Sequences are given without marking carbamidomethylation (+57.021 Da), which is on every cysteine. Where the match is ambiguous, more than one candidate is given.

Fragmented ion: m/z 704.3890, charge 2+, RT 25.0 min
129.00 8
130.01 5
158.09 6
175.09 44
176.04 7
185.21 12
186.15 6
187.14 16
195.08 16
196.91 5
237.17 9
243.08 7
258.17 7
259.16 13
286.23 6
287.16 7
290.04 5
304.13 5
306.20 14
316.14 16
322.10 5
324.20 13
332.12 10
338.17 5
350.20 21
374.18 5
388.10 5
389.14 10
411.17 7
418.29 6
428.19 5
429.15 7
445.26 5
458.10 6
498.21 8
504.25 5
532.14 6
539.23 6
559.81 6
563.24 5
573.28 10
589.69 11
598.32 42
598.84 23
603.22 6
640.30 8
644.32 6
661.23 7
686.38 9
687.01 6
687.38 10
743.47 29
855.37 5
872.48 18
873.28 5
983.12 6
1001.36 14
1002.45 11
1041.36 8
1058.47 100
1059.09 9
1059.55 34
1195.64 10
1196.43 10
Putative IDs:
* LVHGEEGLQAAKR | near certain, 99%
Modified residues: none
Monoisotopic mass: 1406.7630 Da
Precursor mass error: +0.3 ppm
Explained intensity: 48%
Bonds covered: 9 of 12
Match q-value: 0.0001
Taxon: Escherichia coli
Neutral mass: 1406.763 Da
Residues the ladder does not order: L1-V2, G4-E5, A11-K12
Explained peaks: 175.09 (y1 +R), 374.18 (y3 +AK), 445.26 (y4 +A), 573.28 (y5 +Q), 686.38 (y6 +L), 743.47 (y7 +G), 872.48 (y8 +E), 1058.47 (y10 +GE), 1195.64 (y11 +H), 598.32 (y11^2+), 350.20 (b3 +LVH), 158.09 (y1-17), 286.23 (y2-17), 428.19 (y4-17), 855.37 (y8-17), 195.08 (b2-18), 332.12 (b3-18), 389.14 (b4-18), 185.21 (a2)

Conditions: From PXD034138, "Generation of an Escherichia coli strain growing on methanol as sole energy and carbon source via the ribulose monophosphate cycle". The sample analysed here came from Escherichia coli. The study compares the proteome of an ancestral methanol-dependent Escherichia coli strain (BW25113 ΔfrmA ΔtpiA expressing mdh, hps and phi) grown on methanol plus pyruvate with that of an evolved synthetic methylotroph grown on methanol alone. Five biological replicate cultures per strain were harvested at mid-exponential phase and analysed by label-free proteomics. Conditions of this sample: material: cells. Proteolysis was carried out with trypsin. The data come from Orbitrap Fusion Lumos. Fragment m/z values are accurate only to about 0.5.